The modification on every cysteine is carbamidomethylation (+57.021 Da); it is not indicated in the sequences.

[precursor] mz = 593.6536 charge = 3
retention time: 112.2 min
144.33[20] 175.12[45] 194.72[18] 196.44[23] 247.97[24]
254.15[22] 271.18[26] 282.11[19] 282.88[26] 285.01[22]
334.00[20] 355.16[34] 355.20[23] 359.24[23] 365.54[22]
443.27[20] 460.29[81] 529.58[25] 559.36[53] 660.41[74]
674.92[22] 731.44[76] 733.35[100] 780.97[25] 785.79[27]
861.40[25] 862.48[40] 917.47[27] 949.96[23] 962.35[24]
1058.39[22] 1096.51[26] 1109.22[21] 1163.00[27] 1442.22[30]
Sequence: KYSPQEIAMATVTALR, 99%
Mods: none
Share of listed intensity explained: 51%
Backbone bonds with an ion: 8 of 15
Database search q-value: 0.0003
Organism: Sparus aurata
Neutral mass: 1777.939 Da
Fragment ions: y1 175.12 | y2-NH3 271.18 | int PQE 355.16 | y3 359.24 | y4 460.29 | y5 559.36 | y6 660.41 | y7 731.44 | b6 733.35 | y8 862.48 | b8 917.47

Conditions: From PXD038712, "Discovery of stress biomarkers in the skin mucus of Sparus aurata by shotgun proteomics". The analysed material came from Sparus aurata. Cleavage enzyme: trypsin. For these measurements the instrument was Q Exactive.